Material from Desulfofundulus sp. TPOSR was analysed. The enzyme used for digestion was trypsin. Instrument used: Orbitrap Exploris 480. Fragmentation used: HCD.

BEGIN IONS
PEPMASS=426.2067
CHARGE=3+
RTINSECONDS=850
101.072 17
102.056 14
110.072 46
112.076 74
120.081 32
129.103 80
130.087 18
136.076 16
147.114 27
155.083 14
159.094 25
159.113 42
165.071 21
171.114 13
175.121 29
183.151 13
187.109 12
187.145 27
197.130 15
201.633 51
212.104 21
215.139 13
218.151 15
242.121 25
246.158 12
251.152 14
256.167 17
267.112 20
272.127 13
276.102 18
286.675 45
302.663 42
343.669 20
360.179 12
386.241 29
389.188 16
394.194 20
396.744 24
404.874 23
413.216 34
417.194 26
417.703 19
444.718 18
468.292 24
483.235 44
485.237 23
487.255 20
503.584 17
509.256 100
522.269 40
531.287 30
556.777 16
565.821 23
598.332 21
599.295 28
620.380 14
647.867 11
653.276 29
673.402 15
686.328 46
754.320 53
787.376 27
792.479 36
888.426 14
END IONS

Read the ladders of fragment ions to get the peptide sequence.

The precursor at m/z 426.2067 with charge 3+ has a neutral mass of 1275.598 Da.

y series read C-terminus first; origin at water plus a proton (19.018):
y1 147.114: +128.096 = K
y3 413.216: +266.102 = possibly E + H (order not shown)
y4 599.295: +186.079 = W
y5 686.328: +87.033 = S
y6 787.376: +101.048 = T
y7 888.426: +101.050 = T
The gap from the last y ion to the whole peptide (MH+) is 388.18, which corresponds to a gap of unknown composition

Reading from the N-terminal end, the b series starts at a proton (1.007):
b2 276.102: +275.095 = possibly M(+15.99) + Q (order not shown)
b3 389.188: +113.086 = L/I

That gives [275.095 Da]LTTSW[266.102 Da]K; these steps do not settle the rest. Mass does not tell L from I, so L stands for either.

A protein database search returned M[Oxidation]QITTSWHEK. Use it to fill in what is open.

275.095 Da is M[Oxidation]Q, whose residues add up to 275.094.
266.102 Da is HE, whose residues add up to 266.102.
Peptide mass: 1275.592 Da (calculated).

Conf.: confident, 99%
Ions assigned: y1-H2O at 129.10; immonium H at 110.07; y5 at 686.33; y3 at 413.22; y4 at 599.30; y6 at 787.38; y1 at 147.11; immonium W at 159.09; precursor-CH4SO^3 at 404.87; b2-CH4SO at 212.10; y5^2 at 343.67; y6^2 at 394.19; b2 at 276.10; y1-NH3 at 130.09; y7^2 at 444.72; immonium Q at 101.07; y9-NH3^2 at 556.78; b3 at 389.19; y7 at 888.43; immonium E at 102.06